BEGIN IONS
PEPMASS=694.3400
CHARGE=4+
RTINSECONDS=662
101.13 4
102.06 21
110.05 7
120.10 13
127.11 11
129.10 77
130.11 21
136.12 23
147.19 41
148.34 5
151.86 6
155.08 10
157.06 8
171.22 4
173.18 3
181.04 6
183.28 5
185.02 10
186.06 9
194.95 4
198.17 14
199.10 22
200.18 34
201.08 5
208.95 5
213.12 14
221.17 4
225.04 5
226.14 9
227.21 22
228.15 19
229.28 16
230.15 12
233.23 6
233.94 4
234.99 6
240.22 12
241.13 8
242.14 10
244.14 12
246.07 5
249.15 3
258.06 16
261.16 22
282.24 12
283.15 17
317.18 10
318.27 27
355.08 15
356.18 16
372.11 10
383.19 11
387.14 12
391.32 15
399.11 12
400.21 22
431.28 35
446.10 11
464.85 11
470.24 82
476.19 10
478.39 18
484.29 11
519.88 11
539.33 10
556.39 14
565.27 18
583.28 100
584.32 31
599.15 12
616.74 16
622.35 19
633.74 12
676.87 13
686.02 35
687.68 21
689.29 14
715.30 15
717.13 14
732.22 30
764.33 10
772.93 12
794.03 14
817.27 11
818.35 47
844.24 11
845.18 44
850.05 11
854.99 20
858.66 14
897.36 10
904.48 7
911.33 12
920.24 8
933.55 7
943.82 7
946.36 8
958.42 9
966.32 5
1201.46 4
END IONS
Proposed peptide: RTPDLPEEEYVKEEIQENEEAVK (99%)
Monoisotopic mass: 2773.3294 Da
Share of listed intensity explained: 35%
Bonds covered: 14 of 22
Order not shown by the fragments: R1-T2, P6-Y10, V11-E13, N18-E19
Fragment ions: a(1) or y(1)-H2O 129.10, imm Y 136.12, y(1) 147.19, b(2)-H2O 240.22, y(2) 246.07, b(2) 258.06, y(3) 317.18, b(3) 355.08, y(4) 446.10, b(4) 470.24, b(5)-H2O 565.27, b(5) 583.28, b(5) isotope 584.32, y(6) 689.29, y(13)++ 772.93, b(13)++ 794.03, y(7) 818.35, b(14)++ 858.66, y(8) 946.36

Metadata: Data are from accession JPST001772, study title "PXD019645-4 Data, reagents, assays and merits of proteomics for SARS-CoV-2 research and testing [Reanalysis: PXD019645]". Cell lysates digested, fractionated, analysed by LC-MS/MS on an Orbitrap Fusion Lumos. The proteins had been digested by trypsin. The instrument in this experiment was Orbitrap Fusion Lumos. Fragment m/z values are accurate only to about 0.5.